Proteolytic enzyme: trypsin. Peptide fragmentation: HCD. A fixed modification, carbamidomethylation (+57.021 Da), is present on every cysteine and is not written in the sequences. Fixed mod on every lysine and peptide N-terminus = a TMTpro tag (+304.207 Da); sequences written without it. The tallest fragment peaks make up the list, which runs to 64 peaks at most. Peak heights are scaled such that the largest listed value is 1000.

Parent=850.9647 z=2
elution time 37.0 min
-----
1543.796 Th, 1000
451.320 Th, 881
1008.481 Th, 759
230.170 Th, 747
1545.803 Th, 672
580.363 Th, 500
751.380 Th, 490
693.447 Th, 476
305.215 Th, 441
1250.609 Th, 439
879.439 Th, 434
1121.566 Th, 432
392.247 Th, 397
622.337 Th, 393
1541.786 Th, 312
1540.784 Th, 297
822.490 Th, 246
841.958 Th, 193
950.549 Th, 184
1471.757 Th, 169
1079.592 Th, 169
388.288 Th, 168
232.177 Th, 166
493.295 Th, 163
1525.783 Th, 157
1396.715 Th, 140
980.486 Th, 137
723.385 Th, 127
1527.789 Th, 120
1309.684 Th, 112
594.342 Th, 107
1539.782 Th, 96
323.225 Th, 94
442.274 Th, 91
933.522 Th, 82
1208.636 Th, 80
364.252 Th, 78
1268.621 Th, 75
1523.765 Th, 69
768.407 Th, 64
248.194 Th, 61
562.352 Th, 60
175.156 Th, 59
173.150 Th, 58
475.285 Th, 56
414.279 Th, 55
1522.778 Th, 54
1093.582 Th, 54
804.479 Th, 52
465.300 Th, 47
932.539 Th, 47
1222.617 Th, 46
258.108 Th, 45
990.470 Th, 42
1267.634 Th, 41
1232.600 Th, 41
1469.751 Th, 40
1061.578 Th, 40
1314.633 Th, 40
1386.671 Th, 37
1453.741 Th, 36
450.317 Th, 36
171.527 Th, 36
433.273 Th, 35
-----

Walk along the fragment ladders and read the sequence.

With a charge of 2+, the precursor at m/z 850.9647 amounts to 1699.915 Da as a neutral molecule.

y-ion series, C-terminus onward, starting at 19.018 (water plus a proton):
y1 451.320: +432.302 = K(+304.21)
y2 580.363: +129.043 = E
y3 693.447: +113.084 = L/I
y4 822.490: +129.043 = E
y5 950.549: +128.059 = Q
y6 1079.592: +129.043 = E
y7 1208.636: +129.044 = E
y8 1309.684: +101.048 = T
The gap from the last y ion to the whole peptide (MH+) is 391.24, which corresponds to S with the terminal +304.21

b series, N-terminal end first, starting from the mass of a proton (1.007):
b1 392.247: +391.240 = S with the terminal +304.21
b2 493.295: +101.048 = T
b3 622.337: +129.042 = E
b4 751.380: +129.043 = E
b5 879.439: +128.059 = Q
b6 1008.481: +129.042 = E
b7 1121.566: +113.085 = L/I
b8 1250.609: +129.043 = E
From the final b ion to the full peptide (MH+, water subtracted): 432.30 = K(+304.21)

The spectrum is assigned to STEEQELEK, calculated mass 1699.913 Da. Caveat: nothing in these steps tells L from I.

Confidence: 0.99
Peak assignments: 451.320 [y1]; 1008.481 [b6]; 580.363 [y2]; 751.380 [b4]; 693.447 [y3]; 305.215 [intact tag]; 1250.609 [b8]; 879.439 [b5]; 1121.566 [b7]; 392.247 [b1]; 622.337 [b3]; 822.490 [y4]; 841.958 [prec-H2O 2+]; 950.549 [y5]; 1079.592 [y6]; 493.295 [b2]; 980.486 [a6]; 723.385 [a4]; 1309.684 [y8]; 594.342 [a3]; 933.522 [y5-NH3]; 1208.636 [y7]; 364.252 [a1]; 562.352 [y2-H2O]; 475.285 [b2-H2O]; 804.479 [y4-H2O]; 465.300 [a2]; 932.539 [y5-H2O]; 1222.617 [a8]; 258.108 [int EQ]; 990.470 [b6-H2O]; 1232.600 [b8-H2O]; 1061.578 [y6-H2O]